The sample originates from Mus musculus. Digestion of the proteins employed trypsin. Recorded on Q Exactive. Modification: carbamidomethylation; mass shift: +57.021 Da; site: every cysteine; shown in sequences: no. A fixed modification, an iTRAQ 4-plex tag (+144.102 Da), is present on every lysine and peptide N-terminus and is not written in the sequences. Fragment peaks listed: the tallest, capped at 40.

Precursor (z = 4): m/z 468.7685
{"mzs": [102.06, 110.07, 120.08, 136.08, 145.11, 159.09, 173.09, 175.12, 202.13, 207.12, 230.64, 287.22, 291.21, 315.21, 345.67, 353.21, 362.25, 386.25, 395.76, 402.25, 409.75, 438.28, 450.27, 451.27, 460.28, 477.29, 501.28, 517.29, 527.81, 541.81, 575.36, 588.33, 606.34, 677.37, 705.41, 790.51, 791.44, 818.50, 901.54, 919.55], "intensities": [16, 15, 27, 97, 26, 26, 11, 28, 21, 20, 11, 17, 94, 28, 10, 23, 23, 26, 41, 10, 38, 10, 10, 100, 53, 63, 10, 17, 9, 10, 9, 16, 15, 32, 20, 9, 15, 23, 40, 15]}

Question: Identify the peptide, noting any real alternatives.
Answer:
  KSSGGLTYIAEWK [99%]

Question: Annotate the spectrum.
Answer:
451.27  b7-H2O^2
136.08  imm. Y
291.21  y1
477.29  y2
460.28  b7^2
901.54  b7-H2O
409.75  b6^2
677.37  y4
145.11  tag ion
159.09  imm. W
353.21  b5^2
818.50  b6
705.41  b5
588.33  y3-H2O
102.06  imm. E
606.34  y3
919.55  b7
230.64  y2-NH3^2
541.81  b8^2